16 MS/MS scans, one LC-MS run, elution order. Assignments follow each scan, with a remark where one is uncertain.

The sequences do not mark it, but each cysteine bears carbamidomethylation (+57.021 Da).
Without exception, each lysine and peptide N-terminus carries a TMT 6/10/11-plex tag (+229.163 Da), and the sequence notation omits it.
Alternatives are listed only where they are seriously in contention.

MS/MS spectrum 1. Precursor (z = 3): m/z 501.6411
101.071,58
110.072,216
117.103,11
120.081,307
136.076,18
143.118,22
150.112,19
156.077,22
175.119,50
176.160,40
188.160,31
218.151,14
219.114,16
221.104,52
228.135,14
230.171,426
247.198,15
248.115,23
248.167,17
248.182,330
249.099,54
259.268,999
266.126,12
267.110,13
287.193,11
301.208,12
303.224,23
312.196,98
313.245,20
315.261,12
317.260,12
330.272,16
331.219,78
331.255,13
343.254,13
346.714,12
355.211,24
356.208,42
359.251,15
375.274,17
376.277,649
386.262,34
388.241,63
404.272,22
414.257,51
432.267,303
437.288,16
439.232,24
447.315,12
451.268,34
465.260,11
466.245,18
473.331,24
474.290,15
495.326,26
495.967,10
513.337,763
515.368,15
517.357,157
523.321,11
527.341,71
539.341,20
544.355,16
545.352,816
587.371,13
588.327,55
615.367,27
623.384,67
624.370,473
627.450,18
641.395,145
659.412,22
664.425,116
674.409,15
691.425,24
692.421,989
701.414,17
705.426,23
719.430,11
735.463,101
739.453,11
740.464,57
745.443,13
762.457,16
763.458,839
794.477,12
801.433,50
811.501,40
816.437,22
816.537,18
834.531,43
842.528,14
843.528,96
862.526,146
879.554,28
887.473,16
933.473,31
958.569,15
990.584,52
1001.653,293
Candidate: TTIFAVQHK - 99%
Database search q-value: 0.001
Neutral mass: 1501.901 Da
Peaks accounted for:
101.071  imm. Q
110.072  imm. H
120.081  imm. F
219.114  int FA
228.135  int VQ
230.171  cleaved tag
266.126  int QH
303.224  a1
331.219  b1
359.251  y1-NH3
376.277  y1
404.272  a2
414.257  b2-H2O
432.267  b2
495.326  y2-H2O
495.967  p-NH3^3
513.337  y2
517.357  a3
527.341  b3-H2O
545.352  b3
623.384  y3-H2O
624.370  y3-NH3
641.395  y3
664.425  a4
674.409  b4-H2O
692.421  b4
735.463  a5
740.464  y4
745.443  b5-H2O
763.458  b5
794.477  y5-NH3
811.501  y5
834.531  a6
862.526  b6
958.569  y6
990.584  b7

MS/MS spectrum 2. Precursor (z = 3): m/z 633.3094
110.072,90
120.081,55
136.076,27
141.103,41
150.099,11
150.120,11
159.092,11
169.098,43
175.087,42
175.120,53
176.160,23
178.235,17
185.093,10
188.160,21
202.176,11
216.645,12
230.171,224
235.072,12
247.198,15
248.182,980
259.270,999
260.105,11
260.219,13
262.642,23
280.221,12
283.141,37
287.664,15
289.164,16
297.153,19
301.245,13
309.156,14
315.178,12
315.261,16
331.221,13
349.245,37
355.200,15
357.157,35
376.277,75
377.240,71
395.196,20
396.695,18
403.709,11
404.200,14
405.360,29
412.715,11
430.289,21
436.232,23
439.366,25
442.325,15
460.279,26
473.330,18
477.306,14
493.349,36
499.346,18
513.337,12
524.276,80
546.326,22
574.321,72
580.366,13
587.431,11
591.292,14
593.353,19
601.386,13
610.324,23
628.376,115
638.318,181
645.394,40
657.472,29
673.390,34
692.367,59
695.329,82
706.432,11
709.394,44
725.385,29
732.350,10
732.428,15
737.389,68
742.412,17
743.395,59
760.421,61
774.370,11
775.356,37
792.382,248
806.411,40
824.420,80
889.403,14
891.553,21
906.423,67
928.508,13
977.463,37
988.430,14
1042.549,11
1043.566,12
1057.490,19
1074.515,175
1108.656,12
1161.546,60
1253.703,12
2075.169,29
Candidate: FM(ox)NVSPANPGW(ox)FNR - 50% / FM(ox)NVSPANP(ox)GWFNR - 15% / none of these - 35%
Same sequence; the site is what is uncertain.
Neutral mass: 1896.906 Da
Peaks accounted for, assuming the first:
120.081  imm. F
159.092  imm. W
175.120  y1
230.171  cleaved tag
283.141  int PAN
289.164  y2
349.245  a1
355.200  int VSPA
357.157  int PGW(ox)
377.240  b1
396.695  y6^2
436.232  y3
460.279  b2-CH4SO
524.276  b2
574.321  b3-CH4SO
610.324  a3
638.318  b3
673.390  b4-CH4SO
695.329  y5
709.394  a4
737.389  b4
760.421  b5-CH4SO
775.356  y6-NH3
792.382  y6
806.411  b5-H2O
824.420  b5
889.403  y7-NH3
906.423  y7
928.508  b7-CH4SO
977.463  y8
1057.490  y9-NH3
1074.515  y9
1161.546  y10

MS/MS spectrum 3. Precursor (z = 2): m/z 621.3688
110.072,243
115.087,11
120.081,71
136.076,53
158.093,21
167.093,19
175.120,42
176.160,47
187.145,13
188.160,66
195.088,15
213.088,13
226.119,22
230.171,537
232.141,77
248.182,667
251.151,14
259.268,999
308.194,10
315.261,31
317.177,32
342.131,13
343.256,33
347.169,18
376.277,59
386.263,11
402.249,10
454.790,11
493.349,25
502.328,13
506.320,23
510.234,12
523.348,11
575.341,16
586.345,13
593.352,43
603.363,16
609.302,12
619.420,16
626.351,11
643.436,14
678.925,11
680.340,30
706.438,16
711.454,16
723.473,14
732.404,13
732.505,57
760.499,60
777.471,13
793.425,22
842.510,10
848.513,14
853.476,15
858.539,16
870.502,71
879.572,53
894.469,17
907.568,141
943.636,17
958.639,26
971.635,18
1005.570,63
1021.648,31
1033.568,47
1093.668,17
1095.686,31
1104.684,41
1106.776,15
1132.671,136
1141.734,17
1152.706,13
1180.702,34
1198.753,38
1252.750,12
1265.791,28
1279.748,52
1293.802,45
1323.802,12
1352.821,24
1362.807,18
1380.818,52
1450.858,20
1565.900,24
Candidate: YLSRLGFR as its M+1 isotope - 25% / YLSGFIRR as its M+1 isotope - 5% / none of these - 70%
More than one sequence is compatible with the scan.
Neutral mass: 1240.723 Da (M+1 peak)
Peaks accounted for, assuming the first:
120.081  imm. F
136.076  imm. Y
158.093  y1-NH3
175.120  y1
230.171  cleaved tag
506.320  b2
575.341  b3-H2O
593.352  b3
848.513  y7

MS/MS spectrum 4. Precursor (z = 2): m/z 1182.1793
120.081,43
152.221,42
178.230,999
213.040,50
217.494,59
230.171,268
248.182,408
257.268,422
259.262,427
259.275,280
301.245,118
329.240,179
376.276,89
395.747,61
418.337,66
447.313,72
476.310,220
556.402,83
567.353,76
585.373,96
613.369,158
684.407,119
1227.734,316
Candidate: VFHAPFAFQQLGLQTAK as its M+2 isotope - 85% / none of these - 15%
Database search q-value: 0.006
Neutral mass: 2362.344 Da (M+2 peak)
Peaks accounted for:
120.081  imm. F
230.171  cleaved tag
301.245  a1
329.240  b1
376.276  y1
447.313  y2
476.310  b2
585.373  a3
613.369  b3
684.407  b4

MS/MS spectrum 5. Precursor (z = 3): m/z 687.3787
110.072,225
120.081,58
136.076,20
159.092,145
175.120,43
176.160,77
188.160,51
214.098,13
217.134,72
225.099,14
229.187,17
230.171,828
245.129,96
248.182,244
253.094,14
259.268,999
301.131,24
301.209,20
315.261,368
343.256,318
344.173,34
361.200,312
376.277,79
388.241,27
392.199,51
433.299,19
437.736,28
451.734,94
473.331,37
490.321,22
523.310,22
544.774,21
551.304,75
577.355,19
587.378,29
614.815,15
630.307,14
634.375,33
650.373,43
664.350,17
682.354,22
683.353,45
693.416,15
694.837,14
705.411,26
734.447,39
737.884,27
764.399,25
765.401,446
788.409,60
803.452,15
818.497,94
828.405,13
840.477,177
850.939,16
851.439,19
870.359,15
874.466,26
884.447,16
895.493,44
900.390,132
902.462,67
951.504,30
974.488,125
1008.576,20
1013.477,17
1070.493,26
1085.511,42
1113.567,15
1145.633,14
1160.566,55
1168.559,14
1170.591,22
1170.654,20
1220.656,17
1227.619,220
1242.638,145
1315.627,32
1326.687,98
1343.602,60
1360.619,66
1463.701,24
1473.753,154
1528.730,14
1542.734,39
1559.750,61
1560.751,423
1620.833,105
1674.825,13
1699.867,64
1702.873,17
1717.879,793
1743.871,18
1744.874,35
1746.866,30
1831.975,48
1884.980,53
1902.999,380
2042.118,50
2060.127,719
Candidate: IPFFVGGSADLAGSNK with a sodium ion in place of a proton (+21.982 Da); the site is not settled - 90%
Neutral mass: 2059.114 Da
Peaks accounted for:
120.081  imm. F
230.171  cleaved tag
315.261  a1
343.256  b1
376.277  y1
392.199  int PFF
490.321  y2
577.355  y3
587.378  b3
634.375  y4
705.411  y5
734.447  b4
818.497  y6
1113.567  y9
1170.591  y10
1227.619  y11
1242.638  b10
1326.687  y12
1473.753  y13
1620.833  y14
1699.867  y15-H2O
1717.879  y15
2060.127  p

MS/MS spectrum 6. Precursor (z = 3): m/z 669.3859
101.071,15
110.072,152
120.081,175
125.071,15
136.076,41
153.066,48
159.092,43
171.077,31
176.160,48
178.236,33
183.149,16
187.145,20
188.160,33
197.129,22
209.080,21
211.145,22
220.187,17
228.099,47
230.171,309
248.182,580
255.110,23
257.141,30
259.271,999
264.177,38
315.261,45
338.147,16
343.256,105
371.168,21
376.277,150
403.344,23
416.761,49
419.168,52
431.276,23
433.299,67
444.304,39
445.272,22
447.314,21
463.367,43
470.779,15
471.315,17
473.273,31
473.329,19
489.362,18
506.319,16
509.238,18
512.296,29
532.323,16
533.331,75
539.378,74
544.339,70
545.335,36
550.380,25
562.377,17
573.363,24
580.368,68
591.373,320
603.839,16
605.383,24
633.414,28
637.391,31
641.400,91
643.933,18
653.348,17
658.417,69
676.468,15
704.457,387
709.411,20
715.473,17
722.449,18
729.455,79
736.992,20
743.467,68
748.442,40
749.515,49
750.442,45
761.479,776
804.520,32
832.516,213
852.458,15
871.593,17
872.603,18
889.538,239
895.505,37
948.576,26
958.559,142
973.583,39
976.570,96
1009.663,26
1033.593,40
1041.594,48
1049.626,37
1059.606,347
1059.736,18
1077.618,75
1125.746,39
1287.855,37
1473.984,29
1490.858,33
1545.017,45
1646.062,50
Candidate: MALLAPFHFDASVK as its M+1 isotope - 90%
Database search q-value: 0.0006
Neutral mass: 2005.136 Da (M+1 peak)
Peaks accounted for:
110.072  imm. H
120.081  imm. F
230.171  cleaved tag
376.277  y1
545.335  b3
562.377  y3
633.414  y4
658.417  b4
729.455  b5
748.442  y5
895.505  y6
973.583  b7

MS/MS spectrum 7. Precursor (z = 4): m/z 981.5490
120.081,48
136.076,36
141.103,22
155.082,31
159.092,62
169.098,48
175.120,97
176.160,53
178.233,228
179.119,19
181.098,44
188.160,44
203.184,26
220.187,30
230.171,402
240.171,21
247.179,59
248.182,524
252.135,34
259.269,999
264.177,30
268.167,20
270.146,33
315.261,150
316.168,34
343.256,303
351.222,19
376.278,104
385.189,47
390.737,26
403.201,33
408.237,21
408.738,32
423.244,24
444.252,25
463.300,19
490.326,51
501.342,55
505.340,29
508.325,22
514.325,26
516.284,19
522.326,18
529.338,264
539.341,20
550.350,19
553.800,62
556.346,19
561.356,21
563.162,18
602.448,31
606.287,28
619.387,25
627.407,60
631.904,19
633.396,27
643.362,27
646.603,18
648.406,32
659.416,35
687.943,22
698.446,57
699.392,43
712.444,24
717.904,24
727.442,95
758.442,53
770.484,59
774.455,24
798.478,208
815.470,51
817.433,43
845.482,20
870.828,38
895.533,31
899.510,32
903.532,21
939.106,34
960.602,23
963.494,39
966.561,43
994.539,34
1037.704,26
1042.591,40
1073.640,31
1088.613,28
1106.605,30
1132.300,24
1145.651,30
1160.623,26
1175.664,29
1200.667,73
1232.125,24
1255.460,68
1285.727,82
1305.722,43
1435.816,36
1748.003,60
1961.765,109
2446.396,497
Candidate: LWPTAPAFSLYPKEDTVIGGKFPITTNDR as its M+1 isotope - 99%
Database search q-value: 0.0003
Neutral mass: 3922.167 Da (M+1 peak)
Peaks accounted for:
120.081  imm. F
136.076  imm. Y
159.092  imm. W
175.120  y1
230.171  cleaved tag
252.135  int PTA-H2O
270.146  int PTA
315.261  a1
316.168  int PAF
343.256  b1
385.189  int WPT
403.201  int PAFS
501.342  a2
516.284  int PAFSL
529.338  b2
606.287  y5
659.416  int GKFP
699.392  int PKED
717.904  y11^2
727.442  b4
770.484  a5
774.455  y12^2
798.478  b5
815.470  y13-NH3^2
895.533  b6
899.510  int PKEDTV
963.494  y8
966.561  b7
1200.667  b9
1748.003  y14
2446.396  y18

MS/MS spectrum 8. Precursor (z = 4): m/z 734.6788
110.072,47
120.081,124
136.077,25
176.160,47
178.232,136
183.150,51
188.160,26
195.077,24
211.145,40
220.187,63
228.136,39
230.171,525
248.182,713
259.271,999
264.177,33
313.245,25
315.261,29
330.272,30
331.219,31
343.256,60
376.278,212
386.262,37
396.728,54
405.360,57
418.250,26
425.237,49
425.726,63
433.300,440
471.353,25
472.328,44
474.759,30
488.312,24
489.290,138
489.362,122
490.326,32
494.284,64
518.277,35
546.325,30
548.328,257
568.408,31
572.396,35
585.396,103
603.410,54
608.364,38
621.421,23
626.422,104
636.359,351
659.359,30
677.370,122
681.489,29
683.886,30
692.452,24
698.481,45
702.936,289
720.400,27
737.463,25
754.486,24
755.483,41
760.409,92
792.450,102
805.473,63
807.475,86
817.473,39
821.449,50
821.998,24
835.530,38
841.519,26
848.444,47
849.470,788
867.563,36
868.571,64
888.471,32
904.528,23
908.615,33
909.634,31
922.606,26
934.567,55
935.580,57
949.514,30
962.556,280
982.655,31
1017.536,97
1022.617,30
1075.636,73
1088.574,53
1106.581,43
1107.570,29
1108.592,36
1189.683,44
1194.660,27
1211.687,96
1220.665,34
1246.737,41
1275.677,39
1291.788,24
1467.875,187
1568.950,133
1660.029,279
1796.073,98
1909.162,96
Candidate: TSAFVGGLLNIKPLLQM(ox)EDGK as its M+1 isotope - 95%
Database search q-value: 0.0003
Neutral mass: 2934.686 Da (M+1 peak)
Peaks accounted for:
120.081  imm. F
228.136  int GGL
230.171  cleaved tag
331.219  b1
376.278  y1
418.250  b2
433.300  y2
489.290  b3
548.328  y3
568.408  int IKP
585.396  int NIK
608.364  a4
636.359  b4
659.359  y4-H2O
677.370  y4
681.489  int IKPL
698.481  int LNIK
760.409  y5-CH4SO
792.450  b6
821.998  b12-NH3^2
849.470  b7
888.471  y6-CH4SO
934.567  a8
935.580  b14^2
962.556  b8
1075.636  b9
1189.683  b10
1211.687  y9-CH4SO
1275.677  y9
1568.950  y10-CH4SO
1660.029  b12
1796.073  y12-CH4SO
1909.162  y13-CH4SO

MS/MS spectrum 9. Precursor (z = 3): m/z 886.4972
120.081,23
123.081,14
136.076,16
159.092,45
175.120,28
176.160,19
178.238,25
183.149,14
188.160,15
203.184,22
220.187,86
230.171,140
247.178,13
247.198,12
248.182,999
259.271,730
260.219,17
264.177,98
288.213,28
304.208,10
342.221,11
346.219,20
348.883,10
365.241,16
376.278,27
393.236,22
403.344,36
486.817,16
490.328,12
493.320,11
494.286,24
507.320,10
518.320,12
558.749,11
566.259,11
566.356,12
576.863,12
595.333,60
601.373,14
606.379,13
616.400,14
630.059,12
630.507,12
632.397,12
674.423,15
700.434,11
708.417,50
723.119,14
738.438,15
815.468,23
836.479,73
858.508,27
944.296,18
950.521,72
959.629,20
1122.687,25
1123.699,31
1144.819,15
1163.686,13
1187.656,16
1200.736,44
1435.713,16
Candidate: YTTIQNWANNVYNLVTKR as its M+1 isotope - 90%
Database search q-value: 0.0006
Neutral mass: 2656.470 Da (M+1 peak)
Peaks accounted for:
136.076  imm. Y
159.092  imm. W
175.120  y1
230.171  cleaved tag
365.241  a1
393.236  b1
494.286  b2
595.333  b3
616.400  y3-NH3
708.417  b4
836.479  b5
950.521  b6
959.629  y6
1122.687  y7
1123.699  y7 iso1
1435.713  b10

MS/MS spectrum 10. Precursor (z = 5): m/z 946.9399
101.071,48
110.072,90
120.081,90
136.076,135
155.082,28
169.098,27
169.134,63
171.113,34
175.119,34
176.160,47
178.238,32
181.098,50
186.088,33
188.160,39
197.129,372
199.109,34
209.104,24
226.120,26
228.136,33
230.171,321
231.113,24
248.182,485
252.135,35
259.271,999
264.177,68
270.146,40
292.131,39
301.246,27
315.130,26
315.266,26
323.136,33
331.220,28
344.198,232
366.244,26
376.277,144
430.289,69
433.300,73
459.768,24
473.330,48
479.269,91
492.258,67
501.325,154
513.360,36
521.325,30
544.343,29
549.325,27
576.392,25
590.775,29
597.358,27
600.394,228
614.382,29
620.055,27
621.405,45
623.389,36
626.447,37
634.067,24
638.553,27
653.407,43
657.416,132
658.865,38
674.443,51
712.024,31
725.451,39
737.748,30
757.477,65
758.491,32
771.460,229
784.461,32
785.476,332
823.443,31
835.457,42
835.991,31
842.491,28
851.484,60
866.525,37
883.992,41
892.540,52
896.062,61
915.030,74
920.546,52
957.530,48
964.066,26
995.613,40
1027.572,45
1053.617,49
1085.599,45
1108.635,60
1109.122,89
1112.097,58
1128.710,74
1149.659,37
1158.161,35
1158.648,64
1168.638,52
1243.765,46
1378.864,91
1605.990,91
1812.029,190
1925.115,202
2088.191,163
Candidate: TVAVGQPSDQLKEIYQVVFDAQALGVAHIKPGM(ox)TGK as its M+2 isotope - 50% / TVAVGQPSDQLKEIYQVVFDAQALGVAHIKP(ox)GMTGK as its M+2 isotope - 20% / TVAVGQPSDQLKEIYQVVFDAQ(deam)ALGVAHIKPGM(ox)TGK as its M+1 isotope - 10% / TVAVGQPSDQLKEIYQ(deam)VVFDAQALGVAHIKPGM(ox)TGK as its M+1 isotope - 5% / none of these - 15%
Neutral mass: 4729.663 Da (M+2 peak)
Peaks accounted for, assuming the first:
101.071  imm. Q
110.072  imm. H
120.081  imm. F
136.076  imm. Y
228.136  int AVG
230.171  cleaved tag
315.130  int DAQ
331.220  b1
376.277  y1
430.289  b2
433.300  y2
473.330  a3
501.325  b3
600.394  b4
621.405  y8-CH4SO^2
653.407  y8^2
657.416  b5
757.477  a6
771.460  y6-CH4SO
785.476  b6
835.457  y6
1108.635  b16^2
1149.659  b17-NH3^2
1158.161  b17^2
1378.864  y9-CH4SO
1605.990  y12-CH4SO
1812.029  b13
1925.115  b14
2088.191  b15

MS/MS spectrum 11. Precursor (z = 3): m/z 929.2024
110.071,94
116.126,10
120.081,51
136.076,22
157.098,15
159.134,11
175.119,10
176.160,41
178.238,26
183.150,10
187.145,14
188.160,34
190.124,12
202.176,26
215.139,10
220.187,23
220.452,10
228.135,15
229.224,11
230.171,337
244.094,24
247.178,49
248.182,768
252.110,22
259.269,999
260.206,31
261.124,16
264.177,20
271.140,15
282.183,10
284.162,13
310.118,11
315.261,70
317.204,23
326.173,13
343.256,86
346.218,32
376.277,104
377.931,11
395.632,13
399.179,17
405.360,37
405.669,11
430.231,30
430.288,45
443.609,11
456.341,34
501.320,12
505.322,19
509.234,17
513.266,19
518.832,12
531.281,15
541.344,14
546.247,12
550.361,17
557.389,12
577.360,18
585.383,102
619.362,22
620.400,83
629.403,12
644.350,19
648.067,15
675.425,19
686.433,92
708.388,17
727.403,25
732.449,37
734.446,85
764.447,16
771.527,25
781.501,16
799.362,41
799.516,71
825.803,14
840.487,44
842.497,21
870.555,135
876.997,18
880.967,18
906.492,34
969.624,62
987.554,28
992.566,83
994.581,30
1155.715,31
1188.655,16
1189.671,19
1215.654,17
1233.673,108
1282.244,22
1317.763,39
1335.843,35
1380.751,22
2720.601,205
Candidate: LLETIAVYM(ox)ELKGDNPFK as its M+1 isotope - 99%
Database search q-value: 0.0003
Neutral mass: 2784.585 Da (M+1 peak)
Peaks accounted for:
120.081  imm. F
136.076  imm. Y
230.171  cleaved tag
315.261  a1
343.256  b1
376.277  y1
456.341  b2
557.389  a3
585.383  b3
620.400  y3
686.433  b4
734.446  y4
781.501  b5-H2O
799.516  b5
870.555  b6
906.492  y6
969.624  b7

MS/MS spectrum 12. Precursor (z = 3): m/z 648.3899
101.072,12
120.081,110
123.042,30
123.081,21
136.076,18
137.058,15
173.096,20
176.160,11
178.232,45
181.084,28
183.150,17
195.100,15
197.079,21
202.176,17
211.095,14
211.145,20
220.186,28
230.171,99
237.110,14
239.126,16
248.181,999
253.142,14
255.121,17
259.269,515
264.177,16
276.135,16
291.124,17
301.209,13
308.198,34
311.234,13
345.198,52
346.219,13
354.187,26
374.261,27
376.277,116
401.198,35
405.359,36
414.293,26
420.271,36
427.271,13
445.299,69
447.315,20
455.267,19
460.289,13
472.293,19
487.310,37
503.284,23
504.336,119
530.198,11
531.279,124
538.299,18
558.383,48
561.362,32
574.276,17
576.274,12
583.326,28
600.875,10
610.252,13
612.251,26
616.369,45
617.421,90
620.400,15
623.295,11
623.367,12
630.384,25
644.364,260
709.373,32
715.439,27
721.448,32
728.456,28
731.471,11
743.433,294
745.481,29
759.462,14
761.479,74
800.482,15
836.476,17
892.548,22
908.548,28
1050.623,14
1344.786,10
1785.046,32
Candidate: DWIVPPLFQLQK as its M+1 isotope - 99%
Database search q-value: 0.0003
Neutral mass: 1942.148 Da (M+1 peak)
Peaks accounted for:
101.072  imm. Q
120.081  imm. F
230.171  cleaved tag
308.198  int PPL
345.198  b1
376.277  y1
455.267  int PPLF
487.310  y2-NH3
503.284  a2
504.336  y2
531.279  b2
583.326  int PPLFQ
616.369  a3
617.421  y3
644.364  b3
715.439  a4
728.456  y4-NH3
743.433  b4
745.481  y4
892.548  y5
1050.623  b7

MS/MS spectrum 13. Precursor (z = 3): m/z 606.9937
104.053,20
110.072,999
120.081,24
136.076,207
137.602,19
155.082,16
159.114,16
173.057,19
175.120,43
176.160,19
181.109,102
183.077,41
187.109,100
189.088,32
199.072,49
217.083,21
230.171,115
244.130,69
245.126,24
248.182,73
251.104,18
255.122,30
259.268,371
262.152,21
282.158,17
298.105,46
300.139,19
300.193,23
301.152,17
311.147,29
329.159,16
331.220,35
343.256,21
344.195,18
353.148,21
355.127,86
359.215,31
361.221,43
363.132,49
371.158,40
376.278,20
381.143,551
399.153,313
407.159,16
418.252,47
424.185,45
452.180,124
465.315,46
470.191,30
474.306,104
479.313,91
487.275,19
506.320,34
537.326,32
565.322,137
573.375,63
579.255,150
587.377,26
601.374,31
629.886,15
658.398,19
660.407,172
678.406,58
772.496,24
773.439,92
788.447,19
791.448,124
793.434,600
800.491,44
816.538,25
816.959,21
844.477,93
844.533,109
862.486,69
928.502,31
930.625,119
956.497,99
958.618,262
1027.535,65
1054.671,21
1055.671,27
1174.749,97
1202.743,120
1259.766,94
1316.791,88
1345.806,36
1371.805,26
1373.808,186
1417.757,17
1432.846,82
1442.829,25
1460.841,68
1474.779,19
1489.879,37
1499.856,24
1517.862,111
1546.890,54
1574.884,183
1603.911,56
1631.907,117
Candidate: TSFLDYAMSVIVSR as its M+1 isotope - 99%
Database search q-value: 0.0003
Neutral mass: 1817.959 Da (M+1 peak)
Peaks accounted for:
104.053  imm. M
120.081  imm. F
136.076  imm. Y
175.120  y1
230.171  cleaved tag
245.126  y2-NH3
262.152  y2
300.193  int SVI
331.220  b1
344.195  y3-NH3
361.221  y3
418.252  b2
474.306  y4
537.326  a3
565.322  b3
573.375  y5
660.407  y6
678.406  b4
773.439  y7-H2O
791.448  y7
793.434  b5
844.477  y8-H2O
862.486  y8
928.502  a6
956.497  b6
1027.535  b7

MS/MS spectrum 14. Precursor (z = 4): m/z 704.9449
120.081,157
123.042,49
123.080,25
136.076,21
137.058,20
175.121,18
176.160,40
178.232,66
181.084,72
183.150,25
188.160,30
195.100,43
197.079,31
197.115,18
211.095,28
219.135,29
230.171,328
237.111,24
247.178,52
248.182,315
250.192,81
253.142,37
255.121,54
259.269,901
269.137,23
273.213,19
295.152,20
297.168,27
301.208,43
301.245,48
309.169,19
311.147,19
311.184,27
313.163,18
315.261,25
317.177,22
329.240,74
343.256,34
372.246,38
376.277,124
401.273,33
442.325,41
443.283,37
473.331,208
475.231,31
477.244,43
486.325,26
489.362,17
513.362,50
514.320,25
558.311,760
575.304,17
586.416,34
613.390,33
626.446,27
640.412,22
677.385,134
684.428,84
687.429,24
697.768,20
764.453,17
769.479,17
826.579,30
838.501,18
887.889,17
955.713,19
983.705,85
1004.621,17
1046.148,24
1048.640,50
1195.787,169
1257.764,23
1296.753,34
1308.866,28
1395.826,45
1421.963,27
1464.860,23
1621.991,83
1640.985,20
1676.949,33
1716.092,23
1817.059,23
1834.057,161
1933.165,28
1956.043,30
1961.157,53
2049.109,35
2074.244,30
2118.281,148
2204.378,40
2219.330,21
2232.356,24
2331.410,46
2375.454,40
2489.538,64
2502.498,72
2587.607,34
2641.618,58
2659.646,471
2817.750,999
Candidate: no confident match
Neutral mass: 2815.750 Da

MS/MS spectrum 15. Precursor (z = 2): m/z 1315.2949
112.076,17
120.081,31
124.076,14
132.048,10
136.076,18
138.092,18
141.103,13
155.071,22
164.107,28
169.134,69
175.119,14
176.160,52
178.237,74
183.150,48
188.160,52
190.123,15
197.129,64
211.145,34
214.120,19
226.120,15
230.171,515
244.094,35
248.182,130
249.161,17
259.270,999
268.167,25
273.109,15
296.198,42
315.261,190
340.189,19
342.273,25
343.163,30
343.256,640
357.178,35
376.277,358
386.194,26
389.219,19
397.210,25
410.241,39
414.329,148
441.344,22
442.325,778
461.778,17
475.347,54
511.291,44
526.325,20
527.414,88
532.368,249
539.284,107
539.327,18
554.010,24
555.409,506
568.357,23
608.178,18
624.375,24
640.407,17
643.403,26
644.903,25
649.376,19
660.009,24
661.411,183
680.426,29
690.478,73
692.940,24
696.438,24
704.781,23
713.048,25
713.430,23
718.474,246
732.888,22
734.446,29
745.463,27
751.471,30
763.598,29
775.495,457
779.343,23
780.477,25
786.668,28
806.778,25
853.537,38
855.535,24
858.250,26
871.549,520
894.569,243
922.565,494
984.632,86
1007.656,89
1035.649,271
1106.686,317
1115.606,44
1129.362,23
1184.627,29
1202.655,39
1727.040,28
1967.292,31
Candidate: LVIYGFLAPVVNELPIEGVK as its M+1 isotope - 98%
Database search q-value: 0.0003
Neutral mass: 2628.575 Da (M+1 peak)
Peaks accounted for:
120.081  imm. F
136.076  imm. Y
169.134  int PV-CO
183.150  int LP-CO
197.129  int PV
211.145  int LP
214.120  int VN
230.171  cleaved tag
244.094  int NE
268.167  int APV
296.198  int PVV
315.261  a1
340.189  int ELP
343.163  int VNE
343.256  b1
357.178  int NEL
376.277  y1
389.219  int GFLA
397.210  int PIEG
410.241  int PVVN
414.329  a2
442.325  b2
475.347  y2
527.414  a3
532.368  y3
539.284  int PVVNE
555.409  b3
643.403  y4-H2O
661.411  y4
690.478  a4
713.430  y11^2
718.474  b4
775.495  b5
853.537  y6-H2O
871.549  y6
894.569  a6
922.565  b6
984.632  y7
1007.656  a7
1035.649  b7
1106.686  b8

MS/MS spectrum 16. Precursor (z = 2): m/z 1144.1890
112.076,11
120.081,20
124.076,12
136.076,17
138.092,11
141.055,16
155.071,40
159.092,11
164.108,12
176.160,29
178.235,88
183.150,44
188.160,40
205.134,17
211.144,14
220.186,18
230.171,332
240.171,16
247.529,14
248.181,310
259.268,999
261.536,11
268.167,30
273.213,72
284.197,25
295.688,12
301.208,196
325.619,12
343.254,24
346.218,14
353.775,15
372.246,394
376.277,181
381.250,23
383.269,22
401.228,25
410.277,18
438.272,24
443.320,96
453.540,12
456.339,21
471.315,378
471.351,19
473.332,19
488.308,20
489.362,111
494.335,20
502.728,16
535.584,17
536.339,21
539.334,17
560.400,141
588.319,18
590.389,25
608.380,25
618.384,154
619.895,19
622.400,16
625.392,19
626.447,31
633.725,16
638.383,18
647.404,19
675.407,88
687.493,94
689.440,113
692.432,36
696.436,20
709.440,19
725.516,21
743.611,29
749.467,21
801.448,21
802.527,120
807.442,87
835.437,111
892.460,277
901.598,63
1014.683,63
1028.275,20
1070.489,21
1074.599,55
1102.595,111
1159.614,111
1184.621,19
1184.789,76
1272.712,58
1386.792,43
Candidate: AAVFGCGPIGLLVIEALK as its M+1 isotope - 99%
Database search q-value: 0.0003
Neutral mass: 2286.363 Da (M+1 peak)
Peaks accounted for:
120.081  imm. F
183.150  int PI-CO
211.144  int PI
230.171  cleaved tag
268.167  int GPI
273.213  a1
284.197  int IGL
301.208  b1
372.246  b2
376.277  y1
381.250  int PIGL
383.269  int GLLV
443.320  a3
471.315  b3
471.351  y2-H2O
489.362  y2
494.335  int PIGLL
560.400  y3
590.389  a4
618.384  b4
675.407  b5
689.440  y4
802.527  y5
807.442  a6
835.437  b6
892.460  b7
901.598  y6
1014.683  y7
1074.599  a9
1102.595  b9
1159.614  b10
1184.789  y9
1272.712  b11

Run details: The origin of the sample is Bacillus subtilis PY79. Sample details: strain: PY79; material: mature spores; extract: high pH reversed-phase peptide fraction; fraction: 8. The enzyme used for digestion was trypsin. Spectra from Orbitrap Fusion.